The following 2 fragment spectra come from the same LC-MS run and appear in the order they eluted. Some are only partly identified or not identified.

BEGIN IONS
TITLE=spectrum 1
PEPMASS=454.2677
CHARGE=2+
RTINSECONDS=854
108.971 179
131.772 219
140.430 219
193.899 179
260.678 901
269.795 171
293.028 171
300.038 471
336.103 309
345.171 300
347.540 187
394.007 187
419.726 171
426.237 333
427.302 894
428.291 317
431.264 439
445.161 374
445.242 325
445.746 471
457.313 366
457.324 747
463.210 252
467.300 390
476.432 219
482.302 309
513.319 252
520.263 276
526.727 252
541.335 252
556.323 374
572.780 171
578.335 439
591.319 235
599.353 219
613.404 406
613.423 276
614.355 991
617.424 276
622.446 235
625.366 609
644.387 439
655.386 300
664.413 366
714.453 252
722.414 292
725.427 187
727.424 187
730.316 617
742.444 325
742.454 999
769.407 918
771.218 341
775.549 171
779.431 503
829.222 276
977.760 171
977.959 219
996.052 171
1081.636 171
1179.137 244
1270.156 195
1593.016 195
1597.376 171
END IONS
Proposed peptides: unidentified
Measured neutral mass: 906.521 Da

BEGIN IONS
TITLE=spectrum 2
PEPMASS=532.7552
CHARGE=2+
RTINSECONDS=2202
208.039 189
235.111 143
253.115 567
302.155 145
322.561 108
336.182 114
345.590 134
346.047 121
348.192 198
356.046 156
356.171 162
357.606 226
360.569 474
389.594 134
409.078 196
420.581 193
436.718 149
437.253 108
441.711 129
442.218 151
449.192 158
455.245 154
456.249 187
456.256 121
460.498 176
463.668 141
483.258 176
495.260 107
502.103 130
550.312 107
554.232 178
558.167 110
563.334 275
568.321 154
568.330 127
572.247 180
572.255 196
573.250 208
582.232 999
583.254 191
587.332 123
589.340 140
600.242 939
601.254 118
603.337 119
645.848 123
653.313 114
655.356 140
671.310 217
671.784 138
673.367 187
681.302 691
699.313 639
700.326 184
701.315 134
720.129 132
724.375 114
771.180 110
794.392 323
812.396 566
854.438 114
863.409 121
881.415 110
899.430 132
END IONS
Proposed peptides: {"EDFAHVISF": "good"}
Intensity explained: 45%
Bonds covered: 5 of 8
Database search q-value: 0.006
Measured neutral mass: 1063.496 Da
Matched peaks:
y2 253.115
y6 673.367
b5 600.242
b6 699.313
b7 812.396
b8 899.430
y2-H2O 235.111
y3-H2O 348.192
y6-H2O 655.356
b5-H2O 582.232
b6-H2O 681.302
b7-H2O 794.392
b8-H2O 881.415
a5 572.247
int. FAH 356.171
int. HVIS 437.253

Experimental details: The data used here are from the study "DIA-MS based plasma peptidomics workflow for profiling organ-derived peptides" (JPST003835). The sample derives from Mus musculus. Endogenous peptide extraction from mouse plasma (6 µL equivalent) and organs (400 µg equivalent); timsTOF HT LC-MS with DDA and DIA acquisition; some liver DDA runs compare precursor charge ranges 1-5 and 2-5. Recorded for this sample: material: plasma; extract: endogenous peptide extract. The peptides were measured without protease digestion. What were the spectra measured on? timsTOF HT.